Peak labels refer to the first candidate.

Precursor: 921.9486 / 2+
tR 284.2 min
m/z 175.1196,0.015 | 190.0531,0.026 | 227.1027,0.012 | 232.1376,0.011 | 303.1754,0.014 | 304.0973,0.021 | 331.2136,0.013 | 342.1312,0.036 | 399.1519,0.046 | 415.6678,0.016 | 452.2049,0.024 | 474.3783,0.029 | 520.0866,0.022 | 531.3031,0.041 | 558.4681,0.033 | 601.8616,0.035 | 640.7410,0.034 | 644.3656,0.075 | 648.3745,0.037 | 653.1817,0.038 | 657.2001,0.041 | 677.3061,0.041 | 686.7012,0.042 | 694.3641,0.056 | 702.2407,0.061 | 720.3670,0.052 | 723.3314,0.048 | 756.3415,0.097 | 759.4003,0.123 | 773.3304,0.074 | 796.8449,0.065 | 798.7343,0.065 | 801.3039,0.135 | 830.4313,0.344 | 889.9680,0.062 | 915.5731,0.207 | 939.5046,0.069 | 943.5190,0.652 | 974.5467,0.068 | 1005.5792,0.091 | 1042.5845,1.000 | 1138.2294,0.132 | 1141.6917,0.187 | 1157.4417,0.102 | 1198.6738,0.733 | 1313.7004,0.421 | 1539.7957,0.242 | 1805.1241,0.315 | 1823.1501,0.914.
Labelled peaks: 175.1196 -> y1 +R, 232.1376 -> y2 +G, 303.1754 -> y3 +A, 644.3656 -> y6 +IEV, 759.4003 -> y7 +D, 830.4313 -> y8 +A, 943.5190 -> y9 +L, 1042.5845 -> y10 +V, 1198.6738 -> y12 +GV, 1313.7004 -> y13 +D, 1539.7957 -> y15 +PE, 190.0531 -> b1 +[+42.0106]-M[+15.9949], 304.0973 -> b2 +N, 702.2407 -> b6, 801.3039 -> b7 +V, 227.1027 -> int. PE, 399.1519 -> int. PEDG
Candidate: [+42.0106]-M[+15.9949]NPEDGVVLADIEVAGR 0.99
Modified residues: acetylation on the N-terminus and oxidation on M1; Formula: C77H127N21O29S; Monoisotopic mass: 1841.8829 Da; Error: -0.2 ppm; Intensity explained: 56%; Bonds covered: 13 of 16; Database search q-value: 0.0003; Protein: Nucleoporin Nup133/Nup155-like N-terminal domain-containing protein (LOC112285760, A0A2K1K622); Position in protein: 1-17; Taxon: Physcomitrium patens; Residues whose order the peaks leave open: P3-E4, I12-V14

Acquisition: Sample from Physcomitrium patens. For digestion, trypsin was used. For these measurements the instrument was LTQ Orbitrap Velos.